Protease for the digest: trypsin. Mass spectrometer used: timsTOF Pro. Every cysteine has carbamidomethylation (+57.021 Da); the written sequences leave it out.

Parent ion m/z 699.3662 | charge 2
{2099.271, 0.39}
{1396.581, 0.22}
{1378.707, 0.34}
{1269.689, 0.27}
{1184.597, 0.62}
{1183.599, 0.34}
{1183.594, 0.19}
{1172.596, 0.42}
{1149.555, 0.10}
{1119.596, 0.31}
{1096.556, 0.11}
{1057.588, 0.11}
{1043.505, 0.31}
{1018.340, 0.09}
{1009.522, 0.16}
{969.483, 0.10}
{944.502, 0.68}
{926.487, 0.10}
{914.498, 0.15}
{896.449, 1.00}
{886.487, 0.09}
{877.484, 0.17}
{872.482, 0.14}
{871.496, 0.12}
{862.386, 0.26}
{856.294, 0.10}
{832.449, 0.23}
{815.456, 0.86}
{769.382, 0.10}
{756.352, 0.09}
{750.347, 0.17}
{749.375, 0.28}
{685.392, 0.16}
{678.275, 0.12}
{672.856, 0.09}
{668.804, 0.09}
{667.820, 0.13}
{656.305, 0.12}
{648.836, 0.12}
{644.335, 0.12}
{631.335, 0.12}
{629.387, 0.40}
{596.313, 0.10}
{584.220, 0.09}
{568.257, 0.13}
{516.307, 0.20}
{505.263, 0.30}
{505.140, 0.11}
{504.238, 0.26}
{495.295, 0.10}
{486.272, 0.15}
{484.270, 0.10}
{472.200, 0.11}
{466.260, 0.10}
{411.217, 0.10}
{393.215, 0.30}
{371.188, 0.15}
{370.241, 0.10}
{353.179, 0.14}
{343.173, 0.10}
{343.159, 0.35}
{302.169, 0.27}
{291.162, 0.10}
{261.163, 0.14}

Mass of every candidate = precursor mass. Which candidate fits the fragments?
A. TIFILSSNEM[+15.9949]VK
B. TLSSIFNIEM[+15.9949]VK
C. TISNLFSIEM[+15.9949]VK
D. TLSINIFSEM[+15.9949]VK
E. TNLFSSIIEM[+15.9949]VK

Chosen: B (TLSSIFNIEM[+15.9949]VK). Count of matched b and y ions: 3 for A, 9 for B, 5 for C, 6 for D and 2 for E.

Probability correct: 99%
Matched peaks:
896.45  y_7
1183.60  y_10
1119.60  y_10-CH4SO
393.22  y_3
505.26  y_8++
749.38  y_6
302.17  b_3
504.24  y_4-H2O
832.45  y_7-CH4SO
1009.52  y_8
371.19  b_4-H2O
631.34  b_6-H2O
648.84  y_11++
1096.56  y_9
484.27  b_5-H2O